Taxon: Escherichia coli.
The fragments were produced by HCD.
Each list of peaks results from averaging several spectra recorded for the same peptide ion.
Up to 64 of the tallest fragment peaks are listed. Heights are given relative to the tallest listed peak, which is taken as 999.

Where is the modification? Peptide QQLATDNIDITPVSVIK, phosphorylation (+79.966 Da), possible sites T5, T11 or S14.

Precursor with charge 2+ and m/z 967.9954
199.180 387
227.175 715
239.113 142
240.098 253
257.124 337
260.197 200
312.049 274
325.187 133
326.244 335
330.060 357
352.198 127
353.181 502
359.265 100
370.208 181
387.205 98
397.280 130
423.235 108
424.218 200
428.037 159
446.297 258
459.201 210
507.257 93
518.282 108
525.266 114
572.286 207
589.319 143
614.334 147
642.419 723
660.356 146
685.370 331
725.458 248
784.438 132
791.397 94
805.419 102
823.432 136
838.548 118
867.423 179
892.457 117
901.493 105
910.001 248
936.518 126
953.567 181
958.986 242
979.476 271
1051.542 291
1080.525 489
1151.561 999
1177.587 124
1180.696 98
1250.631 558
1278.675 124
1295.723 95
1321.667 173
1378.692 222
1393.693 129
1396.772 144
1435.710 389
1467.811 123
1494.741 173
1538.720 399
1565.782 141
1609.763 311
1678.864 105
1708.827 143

site: T11 | peptide: QQLATDNIDIT(+79.97)PVSVIK. A modification at T11 accounts for y4 at 446.297 and y6 at 642.419, whereas one at S14 does not. Ion evidence (y7 at 823.432, y9 at 1051.542 and y12 at 1393.693) fits T11, not T5.

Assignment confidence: confident
Identified fragments:
260.197 → y2
359.265 → y3
446.297 → y4
642.419 → y6
823.432 → y7
936.518 → y8
1051.542 → y9
1278.675 → y11
1393.693 → y12
1494.741 → y13
1565.782 → y14
1678.864 → y15
257.124 → b2
370.208 → b3
725.458 → y7-H3PO4
805.419 → y7-H2O
953.567 → y9-H3PO4
1180.696 → y11-H3PO4
1295.723 → y12-H3PO4
1396.772 → y13-H3PO4
1467.811 → y14-H3PO4
239.113 → b2-H2O
240.098 → b2-NH3
352.198 → b3-H2O
353.181 → b3-NH3
423.235 → b4-H2O
424.218 → b4-NH3
525.266 → b5-NH3
867.423 → b8-NH3
958.986 → precursor-H2O²⁺